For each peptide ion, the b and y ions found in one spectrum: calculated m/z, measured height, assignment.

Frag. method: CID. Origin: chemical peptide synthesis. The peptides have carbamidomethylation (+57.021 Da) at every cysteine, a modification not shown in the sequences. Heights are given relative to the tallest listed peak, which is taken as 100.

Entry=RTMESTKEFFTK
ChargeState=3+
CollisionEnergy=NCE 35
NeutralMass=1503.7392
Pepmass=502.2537
147.113   7 [y1]
248.160   15 [y2]
258.156   11 [b2]
389.197   22 [b3]
395.229   15 [y3]
400.221   33 [y6^2]
417.711   15 [b7^2]
450.745   15 [y7^2]
482.232   48 [b8^2]
494.261   100 [y8^2]
518.239   74 [b4]
542.297   44 [y4]
555.766   19 [b9^2]
558.782   11 [y9^2]
605.271   26 [b5]
624.302   7 [y10^2]
629.300   26 [b10^2]
671.340   100 [y5]
674.826   7 [y11^2]
679.824   41 [b11^2]
706.319   59 [b6]
799.435   15 [y6]
834.414   11 [b7]
963.456   4 [b8]
END

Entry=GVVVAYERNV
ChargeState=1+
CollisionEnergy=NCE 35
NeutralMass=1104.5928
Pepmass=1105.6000
355.234   5 [b4]
388.230   27 [y3]
426.271   9 [b5]
517.273   9 [y4]
589.334   18 [b6]
680.336   14 [y5]
718.377   14 [b7]
751.373   23 [y6]
850.442   9 [y7]
874.478   100 [b8]
949.510   9 [y8]
988.521   100 [b9]
END

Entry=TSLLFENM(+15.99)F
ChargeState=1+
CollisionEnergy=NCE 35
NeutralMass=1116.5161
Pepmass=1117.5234
415.255   2 [b4]
427.165   22 [y3]
556.207   18 [y4]
562.324   6 [b5]
691.366   18 [b6]
703.276   95 [y5]
805.409   22 [b7]
816.360   48 [y6]
929.444   54 [y7]
952.444   100 [b8]
1016.476   2 [y8]
END

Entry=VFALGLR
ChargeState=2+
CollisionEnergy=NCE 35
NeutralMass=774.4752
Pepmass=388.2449
247.144   44 [b2]
288.203   1 [y2]
318.181   15 [b3]
338.711   2 [y6^2]
345.224   20 [y3]
431.265   9 [b4]
458.309   16 [y4]
529.346   100 [y5]
676.414   6 [y6]
END

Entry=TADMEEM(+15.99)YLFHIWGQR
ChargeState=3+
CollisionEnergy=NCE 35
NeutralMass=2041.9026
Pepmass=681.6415
288.119   5 [b3]
360.199   1 [y3]
398.714   1 [y6^2]
419.159   1 [b4]
472.248   3 [y7^2]
528.791   4 [y8^2]
546.278   4 [y4]
548.202   2 [b5]
610.322   4 [y9^2]
659.362   6 [y5]
692.781   1 [b11^2]
748.361   16 [y11^2]
749.323   2 [b12^2]
796.421   2 [y6]
812.882   27 [y12^2]
842.363   1 [b13^2]
878.403   24 [y13^2]
935.916   100 [y14^2]
971.435   5 [y15^2]
END

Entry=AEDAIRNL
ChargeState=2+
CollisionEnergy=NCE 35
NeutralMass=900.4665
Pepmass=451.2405
132.102   2 [y1]
201.087   42 [b2]
246.145   11 [y2]
316.114   21 [b3]
351.201   3 [y6^2]
385.693   24 [b7^2]
387.151   26 [b4]
402.246   51 [y3]
415.722   5 [y7^2]
500.235   23 [b5]
515.330   38 [y4]
586.367   22 [y5]
656.336   24 [b6]
701.394   100 [y6]
770.379   13 [b7]
END

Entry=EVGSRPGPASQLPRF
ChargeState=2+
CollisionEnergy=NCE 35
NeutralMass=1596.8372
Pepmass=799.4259
419.240   6 [y3]
529.273   13 [b5]
532.324   1 [y4]
533.767   3 [b11^2]
535.293   9 [y10^2]
613.344   4 [y11^2]
656.860   4 [y12^2]
660.383   4 [y5]
683.347   3 [b7]
685.370   8 [y13^2]
716.886   49 [b14^2]
734.905   100 [y14^2]
747.415   5 [y6]
915.505   9 [y8]
972.526   4 [y9]
1066.528   4 [b11]
1069.579   65 [y10]
1179.612   19 [b12]
END

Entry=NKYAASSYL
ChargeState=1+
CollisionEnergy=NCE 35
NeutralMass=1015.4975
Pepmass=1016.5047
406.208   8 [b3]
469.229   1 [y4]
477.246   13 [b4]
548.283   18 [b5]
611.304   3 [y6]
635.315   21 [b6]
722.347   38 [b7]
774.367   11 [y7]
885.410   100 [b8]
902.462   7 [y8]
END

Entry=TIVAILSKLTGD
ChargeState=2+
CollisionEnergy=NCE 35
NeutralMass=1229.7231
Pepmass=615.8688
191.066   12 [y2]
215.139   9 [b2]
292.114   33 [y3]
310.666   5 [y6^2]
314.207   9 [b3]
367.208   5 [y7^2]
385.245   16 [b4]
405.198   14 [y4]
413.773   7 [b8^2]
423.750   3 [y8^2]
459.269   2 [y9^2]
470.315   16 [b9^2]
498.329   34 [b5]
508.803   9 [y10^2]
520.839   100 [b10^2]
533.293   57 [y5]
549.350   81 [b11^2]
565.345   14 [y11^2]
698.445   31 [b7]
733.409   48 [y7]
826.540   24 [b8]
846.493   22 [y8]
917.530   17 [y9]
939.624   86 [b9]
1016.599   31 [y10]
1040.671   95 [b10]
1097.693   7 [b11]
END